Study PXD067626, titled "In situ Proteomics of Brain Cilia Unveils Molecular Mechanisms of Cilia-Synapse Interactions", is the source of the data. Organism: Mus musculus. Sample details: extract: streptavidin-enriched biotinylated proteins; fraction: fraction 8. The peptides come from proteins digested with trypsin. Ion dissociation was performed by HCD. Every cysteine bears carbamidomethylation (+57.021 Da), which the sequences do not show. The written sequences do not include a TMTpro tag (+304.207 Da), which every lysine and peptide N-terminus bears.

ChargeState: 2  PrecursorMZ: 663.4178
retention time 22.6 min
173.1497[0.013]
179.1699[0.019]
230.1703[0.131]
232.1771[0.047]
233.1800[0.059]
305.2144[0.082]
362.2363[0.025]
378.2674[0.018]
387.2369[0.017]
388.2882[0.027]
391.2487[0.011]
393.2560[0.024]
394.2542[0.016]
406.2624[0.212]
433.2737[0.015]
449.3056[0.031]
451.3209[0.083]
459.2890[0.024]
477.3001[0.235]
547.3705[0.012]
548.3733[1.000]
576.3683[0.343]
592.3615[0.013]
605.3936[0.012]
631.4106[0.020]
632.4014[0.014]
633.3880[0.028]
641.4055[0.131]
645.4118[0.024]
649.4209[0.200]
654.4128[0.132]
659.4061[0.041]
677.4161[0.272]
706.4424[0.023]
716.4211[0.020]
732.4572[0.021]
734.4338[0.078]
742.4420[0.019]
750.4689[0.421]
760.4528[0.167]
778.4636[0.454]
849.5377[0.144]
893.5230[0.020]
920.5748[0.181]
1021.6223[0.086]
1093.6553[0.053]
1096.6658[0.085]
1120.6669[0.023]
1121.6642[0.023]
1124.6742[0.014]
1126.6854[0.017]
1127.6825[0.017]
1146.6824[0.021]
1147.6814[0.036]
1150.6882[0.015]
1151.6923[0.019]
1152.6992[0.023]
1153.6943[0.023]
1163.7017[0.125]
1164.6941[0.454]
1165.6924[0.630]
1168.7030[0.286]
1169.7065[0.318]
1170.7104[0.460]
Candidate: TAVTTPK - high
Chemical formula: C47[13C]14H106N10[15N]4O17
Error: -0.1 ppm
Explained intensity: 54%
Backbone bonds with an ion: 6 of 6
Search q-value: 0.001
Neutral mass: 1324.821 Da
Ions assigned: 451.3209 = y(1); 548.3733 = y(2); 649.4209 = y(3); 750.4689 = y(4); 849.5377 = y(5); 920.5748 = y(6); 406.2624 = b(1); 477.3001 = b(2); 576.3683 = b(3); 677.4161 = b(4); 778.4636 = b(5); 631.4106 = y(3)-H2O; 732.4572 = y(4)-H2O; 459.2890 = b(2)-H2O; 659.4061 = b(4)-H2O; 760.4528 = b(5)-H2O; 378.2674 = a(1); 449.3056 = a(2); 654.4128 = precursor-H2O^2+; 305.2144 = tag ion